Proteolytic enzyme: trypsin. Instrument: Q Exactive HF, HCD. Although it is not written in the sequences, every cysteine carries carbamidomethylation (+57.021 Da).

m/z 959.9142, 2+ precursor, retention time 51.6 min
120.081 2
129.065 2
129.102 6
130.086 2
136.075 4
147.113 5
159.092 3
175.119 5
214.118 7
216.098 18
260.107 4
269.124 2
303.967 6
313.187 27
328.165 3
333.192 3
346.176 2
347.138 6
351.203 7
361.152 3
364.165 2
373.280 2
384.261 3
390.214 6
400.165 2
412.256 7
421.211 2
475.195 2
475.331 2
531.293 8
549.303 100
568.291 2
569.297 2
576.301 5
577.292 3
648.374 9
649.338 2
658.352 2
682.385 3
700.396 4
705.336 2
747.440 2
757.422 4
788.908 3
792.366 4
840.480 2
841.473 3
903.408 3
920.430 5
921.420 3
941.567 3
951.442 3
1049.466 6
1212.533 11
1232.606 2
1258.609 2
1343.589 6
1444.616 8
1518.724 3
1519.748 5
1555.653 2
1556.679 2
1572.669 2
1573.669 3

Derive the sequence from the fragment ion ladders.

With a charge of 2+, the precursor at m/z 959.9142 amounts to 1917.814 Da as a neutral molecule.

y series | from C-terminus | start H2O + H+ (19.018):
y1 147.113: +128.095 = K
y2 333.192: +186.079 = W
y3 390.214: +57.022 = G
y4 576.301: +186.087 = W
y5 705.336: +129.035 = E
y6 792.366: +87.030 = S
y7 920.430: +128.064 = Q
y8 1049.466: +129.036 = E
y9 1212.533: +163.067 = Y
y10 1343.589: +131.056 = M
From the final y ion to the full peptide (MH+): 575.23 = a gap, not read here

The b series goes from the N-terminus, and its starting value is a proton (1.007):
b2 216.098: +215.091 = a gap consistent with N + T, or Q + S
b3 347.138: +131.040 = M
b4 475.195: +128.057 = Q

Joining the ladders at b 475.195 and y 1343.589: 101.04 = T

So far the sequence reads (215.091 Da)MQTMYEQSEWGWK, with masses in place of the unread parts.

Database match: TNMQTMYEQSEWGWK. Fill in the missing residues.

TN accounts for the 215.091 gap (calc. 215.091).
Whole peptide: calculated 1917.803 Da, measured 1917.814.

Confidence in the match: high, 99%
Peak labels: y1 (147.113), y2 (333.192), y3 (390.214), y4 (576.301), y5 (705.336), y6 (792.366), y7 (920.430), y8 (1049.466), y9 (1212.533), y10 (1343.589), y11 (1444.616), y12 (1572.669), b2 (216.098), b3 (347.138), b4 (475.195), y1-18 (129.102), y1-17 (130.086), y7-17 (903.408), y12-17 (1555.653), int(MQT) (361.152), Imm-Y (136.075), Imm-W (159.092), y12 iso1 (1573.669)